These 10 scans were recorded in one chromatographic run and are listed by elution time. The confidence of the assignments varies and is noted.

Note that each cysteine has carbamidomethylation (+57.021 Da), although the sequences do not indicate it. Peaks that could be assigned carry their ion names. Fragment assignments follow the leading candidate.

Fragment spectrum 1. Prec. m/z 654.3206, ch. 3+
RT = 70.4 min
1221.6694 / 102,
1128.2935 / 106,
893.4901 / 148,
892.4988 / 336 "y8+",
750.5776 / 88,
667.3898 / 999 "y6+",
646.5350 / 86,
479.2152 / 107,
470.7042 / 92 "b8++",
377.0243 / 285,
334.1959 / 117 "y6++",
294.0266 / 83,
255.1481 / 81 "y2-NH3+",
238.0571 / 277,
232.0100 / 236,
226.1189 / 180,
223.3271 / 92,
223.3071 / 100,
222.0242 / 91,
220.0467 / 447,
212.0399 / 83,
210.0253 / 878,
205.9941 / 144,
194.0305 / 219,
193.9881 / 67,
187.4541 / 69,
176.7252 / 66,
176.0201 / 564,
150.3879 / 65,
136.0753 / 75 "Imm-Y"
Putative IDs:
1) SPYKEMGM(+15.99)QPQPNLAPR isolated at M+1: long shot
2) SPYKEM(+15.99)GMQPQPNLAPR isolated at M+1: long shot

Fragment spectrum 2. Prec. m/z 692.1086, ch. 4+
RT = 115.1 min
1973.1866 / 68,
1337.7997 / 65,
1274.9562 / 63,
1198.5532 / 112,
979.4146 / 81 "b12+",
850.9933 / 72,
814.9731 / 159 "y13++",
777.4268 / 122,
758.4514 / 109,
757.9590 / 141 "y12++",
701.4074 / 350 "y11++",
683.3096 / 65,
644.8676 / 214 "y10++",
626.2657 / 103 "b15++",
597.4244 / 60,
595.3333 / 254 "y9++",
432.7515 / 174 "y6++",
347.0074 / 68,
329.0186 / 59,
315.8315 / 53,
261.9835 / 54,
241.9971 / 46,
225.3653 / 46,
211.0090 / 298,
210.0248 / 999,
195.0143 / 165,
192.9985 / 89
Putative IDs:
1) VSSHPAGGGN(+0.98)GGSANLLVPLDWRIHPR: very likely
Calculated mass: 2764.4157 Da
Residues the ladder does not order: V1-G12, S13-A14, P19-D21, W22-R27

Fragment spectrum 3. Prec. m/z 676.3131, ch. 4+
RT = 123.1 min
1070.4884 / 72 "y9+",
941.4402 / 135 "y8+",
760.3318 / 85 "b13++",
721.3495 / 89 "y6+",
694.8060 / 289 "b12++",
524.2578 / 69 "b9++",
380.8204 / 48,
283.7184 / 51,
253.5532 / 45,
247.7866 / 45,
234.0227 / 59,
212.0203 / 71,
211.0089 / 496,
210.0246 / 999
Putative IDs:
1) HAYGN(+0.98)RFSIPDEMLEGYGEEMKK: likely

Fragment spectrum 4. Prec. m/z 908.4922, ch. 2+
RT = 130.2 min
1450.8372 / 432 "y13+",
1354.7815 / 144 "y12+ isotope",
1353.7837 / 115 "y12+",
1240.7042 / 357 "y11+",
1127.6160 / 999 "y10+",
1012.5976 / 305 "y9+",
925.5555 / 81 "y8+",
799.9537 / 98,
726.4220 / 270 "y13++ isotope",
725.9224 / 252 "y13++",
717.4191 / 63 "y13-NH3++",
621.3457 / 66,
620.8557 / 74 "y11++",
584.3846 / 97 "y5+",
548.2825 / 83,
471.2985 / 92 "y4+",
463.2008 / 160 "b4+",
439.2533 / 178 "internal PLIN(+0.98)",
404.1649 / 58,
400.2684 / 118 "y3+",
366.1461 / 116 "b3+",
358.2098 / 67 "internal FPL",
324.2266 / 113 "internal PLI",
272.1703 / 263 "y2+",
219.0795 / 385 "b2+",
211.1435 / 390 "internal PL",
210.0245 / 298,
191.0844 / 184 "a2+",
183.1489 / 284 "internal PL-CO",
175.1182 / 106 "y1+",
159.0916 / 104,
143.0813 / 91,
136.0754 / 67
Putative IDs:
1) SMFPLIN(+0.98)SNNLLAKPR: near certain
Calculated mass: 1814.9713 Da
Residues the ladder does not order: S1-M2, N9-L11

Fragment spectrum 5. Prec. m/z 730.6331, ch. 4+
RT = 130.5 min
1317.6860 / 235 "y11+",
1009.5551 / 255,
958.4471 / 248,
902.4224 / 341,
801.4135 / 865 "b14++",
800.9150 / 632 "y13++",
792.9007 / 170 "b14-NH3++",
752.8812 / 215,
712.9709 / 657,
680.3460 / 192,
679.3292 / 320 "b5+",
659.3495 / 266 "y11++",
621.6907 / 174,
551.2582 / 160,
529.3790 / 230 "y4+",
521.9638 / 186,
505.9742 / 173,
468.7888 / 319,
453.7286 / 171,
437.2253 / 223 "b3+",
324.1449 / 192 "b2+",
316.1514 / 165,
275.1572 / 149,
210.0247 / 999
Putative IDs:
1) WHLNQPGTGTLLPWHSYNTADLLKR isolated at M+1: very likely
Calculated mass: 2917.4987 Da
Residues the ladder does not order: W1-H2, N4-Q5, P6-L12, P13-W14, H15-D21, L22-R25

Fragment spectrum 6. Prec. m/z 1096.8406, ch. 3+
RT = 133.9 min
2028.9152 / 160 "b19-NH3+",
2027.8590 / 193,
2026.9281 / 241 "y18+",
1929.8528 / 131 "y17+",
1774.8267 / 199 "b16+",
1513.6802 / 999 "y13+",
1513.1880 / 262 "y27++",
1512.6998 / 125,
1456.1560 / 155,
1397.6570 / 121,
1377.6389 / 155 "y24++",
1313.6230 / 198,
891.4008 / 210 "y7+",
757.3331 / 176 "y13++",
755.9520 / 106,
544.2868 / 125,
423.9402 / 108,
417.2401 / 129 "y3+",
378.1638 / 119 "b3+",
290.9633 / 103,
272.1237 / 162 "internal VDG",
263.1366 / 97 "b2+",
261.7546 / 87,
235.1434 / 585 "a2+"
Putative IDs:
1) YVDGVESQVFHPSTLDPSSFGFTEEDLER isolated at M+1: very likely
Calculated mass: 3286.4942 Da
Residues the ladder does not order: Y1-V2, G4-V5, E6-H11, S13-D16, P17-F22, T23-D26, L27-R29

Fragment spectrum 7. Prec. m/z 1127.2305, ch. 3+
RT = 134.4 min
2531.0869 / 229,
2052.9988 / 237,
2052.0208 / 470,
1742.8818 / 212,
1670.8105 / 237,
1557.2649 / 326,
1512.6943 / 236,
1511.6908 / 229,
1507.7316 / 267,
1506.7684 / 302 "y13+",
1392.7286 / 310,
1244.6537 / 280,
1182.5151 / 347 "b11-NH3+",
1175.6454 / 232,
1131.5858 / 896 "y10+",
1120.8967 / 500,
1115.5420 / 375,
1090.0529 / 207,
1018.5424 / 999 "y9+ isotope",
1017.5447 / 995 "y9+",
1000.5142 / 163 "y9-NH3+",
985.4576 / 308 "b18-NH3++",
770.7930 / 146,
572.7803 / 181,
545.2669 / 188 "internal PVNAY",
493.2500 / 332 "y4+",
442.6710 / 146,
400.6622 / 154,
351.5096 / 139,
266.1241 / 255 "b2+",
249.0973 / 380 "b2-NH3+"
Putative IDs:
1) QHDSGVNQYGLKPVNAYDFINPTNLVNFGR isolated at M+2: toss-up

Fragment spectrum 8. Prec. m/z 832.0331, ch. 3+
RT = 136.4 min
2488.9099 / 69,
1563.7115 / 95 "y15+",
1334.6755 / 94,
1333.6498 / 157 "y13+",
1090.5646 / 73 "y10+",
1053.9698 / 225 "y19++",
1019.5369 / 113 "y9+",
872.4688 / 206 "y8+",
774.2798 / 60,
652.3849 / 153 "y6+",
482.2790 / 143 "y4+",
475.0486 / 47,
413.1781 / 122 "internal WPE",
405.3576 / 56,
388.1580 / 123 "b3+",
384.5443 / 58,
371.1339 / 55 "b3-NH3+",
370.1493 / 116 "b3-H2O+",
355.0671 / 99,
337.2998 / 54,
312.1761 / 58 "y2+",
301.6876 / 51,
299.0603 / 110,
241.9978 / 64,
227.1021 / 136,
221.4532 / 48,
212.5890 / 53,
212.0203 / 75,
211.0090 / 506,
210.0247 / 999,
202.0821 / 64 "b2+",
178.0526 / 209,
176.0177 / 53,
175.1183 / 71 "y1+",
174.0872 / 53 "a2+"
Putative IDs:
1) NSWPEWMDN(+0.98)GADAFGYGIGLHR: very likely
Calculated mass: 2493.0808 Da
Residues the ladder does not order: N1-S2, P4-M7, D8-N9, G10-D12, G15-Y16, G17-I18, G19-L20

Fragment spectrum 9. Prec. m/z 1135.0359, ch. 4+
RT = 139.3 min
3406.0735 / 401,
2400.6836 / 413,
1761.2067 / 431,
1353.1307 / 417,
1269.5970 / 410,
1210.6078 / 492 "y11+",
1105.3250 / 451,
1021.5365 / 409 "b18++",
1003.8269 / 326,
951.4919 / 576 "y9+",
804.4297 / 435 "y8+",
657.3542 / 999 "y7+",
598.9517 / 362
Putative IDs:
1) LYSHPLEASPTRLSFNDINSMYCVGNDELMQFFPEGLGGK isolated at M+3: toss-up
2) LYSHPLEASPTRLSFNDIN(+0.98)SMYCVGNDELMQFFPEGLGGK isolated at M+2: long shot
3) LYSHPLEASPTRLSFNDINSMYCVGN(+0.98)DELMQFFPEGLGGK isolated at M+2: long shot

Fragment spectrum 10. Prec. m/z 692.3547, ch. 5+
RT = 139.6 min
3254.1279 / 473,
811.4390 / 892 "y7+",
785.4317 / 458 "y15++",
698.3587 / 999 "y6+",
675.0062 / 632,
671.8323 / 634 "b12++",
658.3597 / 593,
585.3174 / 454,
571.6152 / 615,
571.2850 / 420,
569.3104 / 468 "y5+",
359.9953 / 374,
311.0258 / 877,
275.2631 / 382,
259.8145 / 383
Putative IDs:
1) RNETLEKGEGIDWGTAEALAFGSLVLEGTHVR isolated at M+2: toss-up
2) RN(+0.98)ETLEKGEGIDWGTAEALAFGSLVLEGTHVR isolated at M+1: long shot

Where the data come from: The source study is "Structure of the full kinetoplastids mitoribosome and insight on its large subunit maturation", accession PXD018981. Species listed for the study: Leishmania tarentolae and Trypanosoma cruzi cruzi. Cryo-EM study of mitoribosomes purified from the kinetoplastid parasites Leishmania tarentolae and Trypanosoma cruzi. Proteomics of the purified mitoribosome samples identifies their protein composition. The two species are analysed separately, without a treatment comparison. The enzyme used for digestion was trypsin. Instrument = Q Exactive.